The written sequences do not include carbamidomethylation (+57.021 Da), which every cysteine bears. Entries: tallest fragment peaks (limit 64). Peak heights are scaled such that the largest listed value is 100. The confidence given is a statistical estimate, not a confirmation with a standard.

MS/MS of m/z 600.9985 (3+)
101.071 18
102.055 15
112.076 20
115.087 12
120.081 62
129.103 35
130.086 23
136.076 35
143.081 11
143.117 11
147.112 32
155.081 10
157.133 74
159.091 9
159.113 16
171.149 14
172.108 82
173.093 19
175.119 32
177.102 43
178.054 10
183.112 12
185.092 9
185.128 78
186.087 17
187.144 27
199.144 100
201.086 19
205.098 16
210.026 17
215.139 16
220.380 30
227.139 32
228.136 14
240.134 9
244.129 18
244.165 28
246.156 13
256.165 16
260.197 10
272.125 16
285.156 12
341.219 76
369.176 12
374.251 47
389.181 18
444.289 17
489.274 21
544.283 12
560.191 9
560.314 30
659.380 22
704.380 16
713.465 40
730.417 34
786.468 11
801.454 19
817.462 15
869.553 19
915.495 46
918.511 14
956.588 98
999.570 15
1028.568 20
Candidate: LAAETTSVLNAAVADARK
Chance of being right: 99%
Mods: none
Monoisotopic mass: 1799.9741 Da
Precursor mass error: -0.3 ppm
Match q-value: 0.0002
Observed mass: 1799.974 Da
Peak assignments:
- 147.112: y1
- 374.251: y3
- 489.274: y4
- 560.314: y5
- 659.380: y6
- 730.417: y7
- 801.454: y8
- 915.495: y9
- 1028.568: y10
- 185.128: b2
- 256.165: b3
- 129.103: y1-H2O
- 130.086: y1-NH3
- 157.133: a2
- 272.125: internal-AAE
- 102.055: imm(E)

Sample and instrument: Proteins were proteolysed with trypsin. Spectra were acquired on Orbitrap Fusion. Note that fragments of known charge are reported as if singly charged.